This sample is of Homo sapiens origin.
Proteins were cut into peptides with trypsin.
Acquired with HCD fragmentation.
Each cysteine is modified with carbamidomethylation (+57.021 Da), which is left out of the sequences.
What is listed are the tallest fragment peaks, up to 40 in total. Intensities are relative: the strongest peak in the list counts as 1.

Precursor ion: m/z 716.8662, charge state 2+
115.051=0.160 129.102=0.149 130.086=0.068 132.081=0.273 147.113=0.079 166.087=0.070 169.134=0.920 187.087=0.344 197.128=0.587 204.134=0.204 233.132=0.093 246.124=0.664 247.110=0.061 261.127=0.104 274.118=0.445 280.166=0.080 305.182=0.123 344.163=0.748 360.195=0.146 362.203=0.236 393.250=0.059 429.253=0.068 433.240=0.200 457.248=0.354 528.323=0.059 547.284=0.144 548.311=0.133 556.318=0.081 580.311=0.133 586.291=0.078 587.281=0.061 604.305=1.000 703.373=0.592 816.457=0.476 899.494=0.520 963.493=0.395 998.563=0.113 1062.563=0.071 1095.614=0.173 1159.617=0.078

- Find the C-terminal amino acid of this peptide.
  K (lysine).

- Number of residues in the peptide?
  It contains 14 residues.

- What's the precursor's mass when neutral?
  That works out to 1431.718 Da: (m/z − 1.00728) × 2.

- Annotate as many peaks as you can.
  y1+ at 147.113, y2+ at 204.134, y3+ at 305.182, y4+ at 362.203, y5+ at 433.240, y6+ at 547.284, y7+ at 604.305, y8+ at 703.373, y9+ at 816.457, y10+ at 963.493, y11+ at 1062.563, y12+ at 1159.617, y12++ at 580.311, b2+ at 274.118, y1-H2O+ at 129.102, y1-NH3+ at 130.086, y7-H2O+ at 586.291, y7-NH3+ at 587.281, y10-CH4SO+ at 899.494, y11-CH4SO+ at 998.563, y12-CH4SO+ at 1095.614, y12-CH4SO++ at 548.311, a2+ at 246.124, PV-CO internal at 169.134, PV internal at 197.128, M[Oxidation]L-CO internal at 233.132, VM[Oxidation] internal at 247.110, M[Oxidation]L internal at 261.127, PVM[Oxidation] internal at 344.163, VM[Oxidation]L internal at 360.195, PVM[Oxidation]L internal at 457.248, PVM[Oxidation]LV internal at 556.318

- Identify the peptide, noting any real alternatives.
  SWPVM[Oxidation]LVGNAGTGK, probability 99%

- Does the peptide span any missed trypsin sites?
  Missed sites: 0.

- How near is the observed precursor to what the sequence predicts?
  That is an error of -0.1 ppm, since the calculated m/z is 716.8663.

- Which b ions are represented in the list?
  b2.